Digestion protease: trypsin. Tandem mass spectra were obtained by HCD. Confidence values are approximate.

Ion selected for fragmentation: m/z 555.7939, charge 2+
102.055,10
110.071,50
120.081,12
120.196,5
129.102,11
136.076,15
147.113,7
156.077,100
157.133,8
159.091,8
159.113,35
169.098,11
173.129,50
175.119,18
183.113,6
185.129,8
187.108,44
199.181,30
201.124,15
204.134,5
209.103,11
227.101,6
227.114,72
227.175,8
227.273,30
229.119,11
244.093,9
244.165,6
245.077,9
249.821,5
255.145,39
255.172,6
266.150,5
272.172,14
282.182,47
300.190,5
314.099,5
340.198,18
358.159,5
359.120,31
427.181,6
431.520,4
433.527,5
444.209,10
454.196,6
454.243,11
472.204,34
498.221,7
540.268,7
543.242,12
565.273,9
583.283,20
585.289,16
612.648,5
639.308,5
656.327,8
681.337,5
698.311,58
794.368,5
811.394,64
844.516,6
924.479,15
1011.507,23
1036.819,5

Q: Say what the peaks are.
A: 156.08 (y1) | 227.11 (y2) | 340.20 (y3) | 454.24 (y4) | 583.28 (y5) | 698.31 (y6) | 811.39 (y7) | 924.48 (y8) | 1011.51 (y9) | 187.11 (b2) | 300.19 (b3) | 209.10 (y2-H2O) | 565.27 (y5-H2O) | 794.37 (y7-NH3) | 169.10 (b2-H2O) | 282.18 (b3-H2O) | 159.11 (a2) | 157.13 (internal IA-CO) | 173.13 (internal SI-CO) | 183.11 (internal SI-H2O) | 185.13 (internal IA) | 199.18 (internal IL-CO) | 201.12 (internal SI) | 227.18 (internal IL) | 229.12 (internal LD) | 244.09 (internal EN) | 245.08 (internal DE) | 358.16 (internal LDE) | 359.12 (internal DEN) | 472.20 (internal LDEN) | 102.06 (Imm-E) | 110.07 (Imm-H)

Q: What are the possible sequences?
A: VSILDENIAH
Confidence in the match: secure

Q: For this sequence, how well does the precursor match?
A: Referenced to the computed m/z of 555.7931, the error is +1.4 ppm.